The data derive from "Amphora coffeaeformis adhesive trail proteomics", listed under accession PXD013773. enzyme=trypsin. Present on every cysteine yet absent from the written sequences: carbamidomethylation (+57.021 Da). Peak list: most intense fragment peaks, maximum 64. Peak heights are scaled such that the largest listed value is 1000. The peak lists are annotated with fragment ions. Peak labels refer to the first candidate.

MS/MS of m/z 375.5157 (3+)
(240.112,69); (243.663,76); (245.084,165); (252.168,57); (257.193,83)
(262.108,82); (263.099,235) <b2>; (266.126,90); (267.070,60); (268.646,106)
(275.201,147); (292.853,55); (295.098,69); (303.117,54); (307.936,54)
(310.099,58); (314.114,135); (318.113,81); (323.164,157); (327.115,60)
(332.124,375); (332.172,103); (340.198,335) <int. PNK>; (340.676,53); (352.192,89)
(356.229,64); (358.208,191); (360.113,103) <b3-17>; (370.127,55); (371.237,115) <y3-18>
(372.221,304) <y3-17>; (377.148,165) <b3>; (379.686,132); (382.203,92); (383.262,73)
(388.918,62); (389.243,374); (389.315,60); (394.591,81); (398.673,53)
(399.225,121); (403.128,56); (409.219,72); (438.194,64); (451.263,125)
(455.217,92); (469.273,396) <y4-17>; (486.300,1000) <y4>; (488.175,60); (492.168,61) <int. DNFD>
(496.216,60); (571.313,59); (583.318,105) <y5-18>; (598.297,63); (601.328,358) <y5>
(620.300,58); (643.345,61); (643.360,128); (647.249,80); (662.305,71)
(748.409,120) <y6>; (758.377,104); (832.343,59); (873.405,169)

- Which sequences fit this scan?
  FDNFDPNKK
Estimated probability: 95%

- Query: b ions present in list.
  b2 and b3.

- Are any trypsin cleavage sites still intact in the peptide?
  1 skipped, after K8.

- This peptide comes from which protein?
  VWFD domain-containing protein (A0A516EZ46), residues 32 to 40.